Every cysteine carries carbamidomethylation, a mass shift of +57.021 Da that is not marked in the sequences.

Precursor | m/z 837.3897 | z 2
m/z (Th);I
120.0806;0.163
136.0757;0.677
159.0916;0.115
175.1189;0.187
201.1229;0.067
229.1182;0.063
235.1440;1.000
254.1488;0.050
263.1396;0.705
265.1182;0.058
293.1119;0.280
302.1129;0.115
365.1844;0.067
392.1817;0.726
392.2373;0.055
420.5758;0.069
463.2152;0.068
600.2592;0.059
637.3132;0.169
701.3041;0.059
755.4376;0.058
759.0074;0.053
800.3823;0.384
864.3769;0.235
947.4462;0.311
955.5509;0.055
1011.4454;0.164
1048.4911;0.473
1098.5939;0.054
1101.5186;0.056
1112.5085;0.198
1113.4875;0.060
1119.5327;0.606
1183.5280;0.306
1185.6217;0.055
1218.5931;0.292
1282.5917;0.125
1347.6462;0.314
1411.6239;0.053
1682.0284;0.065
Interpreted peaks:
- 120.0806: imm. F
- 136.0757: imm. Y
- 175.1189: y1
- 201.1229: int(EV-CO)
- 229.1182: int(EV)
- 235.1440: a2
- 263.1396: b2
- 265.1182: int(YT)
- 293.1119: int(YE)
- 392.1817: b3
- 463.2152: int(YEVA)
- 600.2592: y4
- 637.3132: y5-CH4SO
- 701.3041: y5
- 864.3769: y6
- 947.4462: y7-CH4SO
- 1011.4454: y7
- 1048.4911: y8-CH4SO
- 1112.5085: y8
- 1119.5327: y9-CH4SO
- 1183.5280: y9
- 1218.5931: y10-CH4SO
- 1282.5917: y10
- 1347.6462: y11-CH4SO
- 1411.6239: y11
Proposed sequence: VYEVATFYTMFM(+15.99)R, 50%; VYEVATFYTM(+15.99)FMR, 50%
Too few site-determining ions to place the modification firmly.
Neutral mass: 1672.765 Da

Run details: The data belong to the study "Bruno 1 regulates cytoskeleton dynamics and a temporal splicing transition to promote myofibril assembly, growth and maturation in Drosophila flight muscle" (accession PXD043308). The sample originates from Drosophila melanogaster. Conditions of this sample: material: flight muscle. Digestion was done with trypsin. The instrument was Q Exactive HF, and the fragmentation method was HCD.